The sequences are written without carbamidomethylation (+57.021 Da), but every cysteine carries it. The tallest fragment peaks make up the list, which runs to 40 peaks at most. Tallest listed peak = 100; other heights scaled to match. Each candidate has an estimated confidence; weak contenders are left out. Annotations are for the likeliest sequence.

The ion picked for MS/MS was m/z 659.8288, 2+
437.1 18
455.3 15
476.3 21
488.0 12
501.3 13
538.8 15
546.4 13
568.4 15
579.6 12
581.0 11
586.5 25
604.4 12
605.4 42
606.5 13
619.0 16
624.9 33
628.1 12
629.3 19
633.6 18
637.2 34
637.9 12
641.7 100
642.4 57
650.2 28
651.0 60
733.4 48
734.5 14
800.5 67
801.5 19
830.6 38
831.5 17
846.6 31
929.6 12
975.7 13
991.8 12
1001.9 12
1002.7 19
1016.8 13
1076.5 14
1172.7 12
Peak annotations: [(651.0, "parent-H2O^2"), (733.4, "y6"), (605.4, "y5"), (846.6, "y7"), (586.5, "b5"), (476.3, "y4"), (568.4, "b5-H2O"), (455.3, "b4-H2O"), (538.8, "y9^2"), (1076.5, "y9"), (734.5, "y6+i"), (606.5, "y5+i"), (975.7, "y8"), (1172.7, "b10 or y10-NH3")]
Rank 1: ELTELQENQSK (confidence 99%)
Modifications: none | Molecular formula: C54H91N15O23 | Theoretical neutral mass: 1317.6412 Da | Precursor error: +1.4 ppm | Explained intensity: 35% | Backbone bonds with an ion: 6 of 10 | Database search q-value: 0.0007 | Order not shown by the fragments: E1-L2, N8-K11

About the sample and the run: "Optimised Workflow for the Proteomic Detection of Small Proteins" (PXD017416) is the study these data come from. The biological source of the sample is Bacillus subtilis subsp. subtilis str. 168. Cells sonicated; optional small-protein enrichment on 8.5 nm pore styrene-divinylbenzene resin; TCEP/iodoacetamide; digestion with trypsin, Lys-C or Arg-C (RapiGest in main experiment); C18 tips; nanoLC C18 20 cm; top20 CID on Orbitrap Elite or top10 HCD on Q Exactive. The enzyme used for digestion was trypsin. Fragmented by CID. Low-resolution MS/MS; allow 0.5 m/z on fragment masses.